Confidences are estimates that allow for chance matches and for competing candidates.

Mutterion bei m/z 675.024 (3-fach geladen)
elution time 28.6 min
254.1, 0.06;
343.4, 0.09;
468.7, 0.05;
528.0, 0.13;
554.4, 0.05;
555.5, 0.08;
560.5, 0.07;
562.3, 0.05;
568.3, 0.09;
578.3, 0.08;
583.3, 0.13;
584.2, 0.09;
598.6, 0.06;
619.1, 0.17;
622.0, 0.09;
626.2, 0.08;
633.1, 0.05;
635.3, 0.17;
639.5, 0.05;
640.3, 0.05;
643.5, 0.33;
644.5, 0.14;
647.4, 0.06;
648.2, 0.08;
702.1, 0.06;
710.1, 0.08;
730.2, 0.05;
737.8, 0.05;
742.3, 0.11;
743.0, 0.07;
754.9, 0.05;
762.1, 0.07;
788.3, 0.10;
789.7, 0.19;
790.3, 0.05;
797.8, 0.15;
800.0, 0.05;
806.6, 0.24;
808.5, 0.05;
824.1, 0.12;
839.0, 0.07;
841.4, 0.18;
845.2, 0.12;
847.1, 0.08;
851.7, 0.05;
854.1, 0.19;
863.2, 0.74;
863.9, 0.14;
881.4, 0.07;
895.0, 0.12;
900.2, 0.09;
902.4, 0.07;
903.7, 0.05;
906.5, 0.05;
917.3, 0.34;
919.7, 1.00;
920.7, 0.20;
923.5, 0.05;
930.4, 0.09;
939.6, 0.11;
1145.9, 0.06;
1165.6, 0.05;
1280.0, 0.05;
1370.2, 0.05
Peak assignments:
y7: 788.3
y8 +E: 917.3
y9²⁺ +H: 528.0
y13²⁺: 742.3
y14²⁺ +K: 806.6
y15²⁺ +I: 863.2
y16²⁺ +I: 919.7
b7: 841.4
b13²⁺: 789.7
y14-NH3²⁺ or y14-H2O²⁺: 797.8
b14-H2O²⁺ or b14-NH3²⁺: 845.2
b14²⁺ or y15-H2O²⁺: 854.1
b16-NH3²⁺ or b16-H2O²⁺: 930.4
Interpretation: [Carbamidomethyl]-KIIKDGEQHEDLNEVAK (moderate, 65%); else K[Carbamidomethyl]IIKDGEQHEDLNEVAK (very low, 25%)
Positional isomers that this scan does not fully resolve.

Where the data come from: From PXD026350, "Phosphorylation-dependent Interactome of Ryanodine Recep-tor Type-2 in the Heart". Sample organism: Mus musculus. Recorded for this sample: material: heart ventricle lysate. The peptides result from digestion with trypsin. Fragmentation: CID; instrument: LTQ Orbitrap Discovery. Low-resolution MS/MS; allow 0.5 m/z on fragment masses.